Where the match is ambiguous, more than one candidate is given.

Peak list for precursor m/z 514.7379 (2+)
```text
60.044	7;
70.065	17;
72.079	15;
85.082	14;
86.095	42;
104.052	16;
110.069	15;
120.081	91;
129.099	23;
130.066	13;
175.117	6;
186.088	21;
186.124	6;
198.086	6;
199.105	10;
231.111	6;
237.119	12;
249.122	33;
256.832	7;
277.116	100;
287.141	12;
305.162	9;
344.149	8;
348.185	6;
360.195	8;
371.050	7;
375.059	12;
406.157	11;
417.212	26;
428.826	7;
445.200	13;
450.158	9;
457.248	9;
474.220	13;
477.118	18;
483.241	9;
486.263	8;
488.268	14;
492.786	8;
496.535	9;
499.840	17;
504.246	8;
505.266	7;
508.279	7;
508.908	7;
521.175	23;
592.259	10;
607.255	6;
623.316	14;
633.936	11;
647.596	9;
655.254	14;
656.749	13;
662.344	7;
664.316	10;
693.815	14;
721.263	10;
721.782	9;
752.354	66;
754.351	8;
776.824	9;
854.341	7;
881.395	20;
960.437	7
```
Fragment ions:
- y1+, 175.117
- y4+, 508.279
- y5+, 623.316
- y6+, 752.354
- y7+, 881.395
- b2+, 277.116
- b3+, 406.157
- b4+, 521.175
- b7+, 854.341
- y2-NH3+, 305.162
- a2+, 249.122
- imm S, 60.044
- imm V, 72.079
- imm F, 120.081
Proposed peptide: FEEDVSFR (0.99)
Precursor error: +0.2 ppm
Bond coverage: 5 of 7
Species: Haloferax mediterranei
Observed mass: 1027.461 Da
Residues the ladder does not order: V5-F7

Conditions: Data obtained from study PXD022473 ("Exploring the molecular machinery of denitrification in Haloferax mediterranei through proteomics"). Organism(s): Haloferax mediterranei ATCC 33500. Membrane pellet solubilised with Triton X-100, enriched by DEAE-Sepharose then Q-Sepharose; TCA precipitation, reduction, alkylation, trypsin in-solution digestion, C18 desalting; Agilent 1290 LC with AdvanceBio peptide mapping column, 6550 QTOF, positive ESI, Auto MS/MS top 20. The sample: strain: R-4 (ATCC 33500); material: membrane fraction (detergent micelles); genotype: wild type; treatment: anaerobic with 50 mM nitrate (denitrifying); time: 6 days anaerobic incubation; medium: 20% salt water with 0.5% yeast extract; extract: Triton X-100 solubilised membrane proteins; method: reversed-phase peptide LC, positive ESI QTOF, Auto MS/MS. Protein cleavage by trypsin. Fragment ions were generated by CID.